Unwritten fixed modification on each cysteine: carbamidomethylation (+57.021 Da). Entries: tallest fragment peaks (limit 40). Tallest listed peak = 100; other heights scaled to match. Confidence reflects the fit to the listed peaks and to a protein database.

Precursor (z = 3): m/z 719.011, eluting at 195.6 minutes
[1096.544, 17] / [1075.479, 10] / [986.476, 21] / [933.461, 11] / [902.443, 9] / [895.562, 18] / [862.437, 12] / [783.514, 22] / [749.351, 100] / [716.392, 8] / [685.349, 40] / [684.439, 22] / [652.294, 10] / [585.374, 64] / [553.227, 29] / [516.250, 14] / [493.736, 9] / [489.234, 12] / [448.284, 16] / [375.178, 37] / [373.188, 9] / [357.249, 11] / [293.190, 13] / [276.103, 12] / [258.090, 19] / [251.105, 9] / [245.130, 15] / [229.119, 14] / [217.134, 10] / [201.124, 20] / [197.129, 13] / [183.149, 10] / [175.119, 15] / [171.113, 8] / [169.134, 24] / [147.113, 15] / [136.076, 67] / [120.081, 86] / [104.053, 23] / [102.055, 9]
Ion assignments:
147.113: y1 +K
553.227: y5
652.294: y6 +V
749.351: y7 +P
375.178: y7++
862.437: y8 +L
933.461: y9 +A
276.103: b3 +GSM
1075.479: b11
685.349: y7-CH4SO
258.090: b3-H2O
169.134: int. PV-CO
197.129: int. PV
217.134: int. PF-CO
245.130: int. PF
373.188: int. PFQ
102.055: immonium E
104.053: immonium M
120.081: immonium F
Shortlist:
1. GSMVGPFQEAAFALPVSGM[Oxidation]DK (0.90)
Modified residues: oxidation on M19; Bonds covered: 8 of 20; Protein: Peptidyl-prolyl cis-trans isomerase NIMA-interacting 4 (PIN4, Q9Y237); Precursor neutral mass: 2154.011 Da

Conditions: Sample source (organism): Homo sapiens. Sample details: material: colorectal tissue, microdissected cells (FFPE); clinical group: adenoma. Protease: trypsin. Ions fragmented via HCD.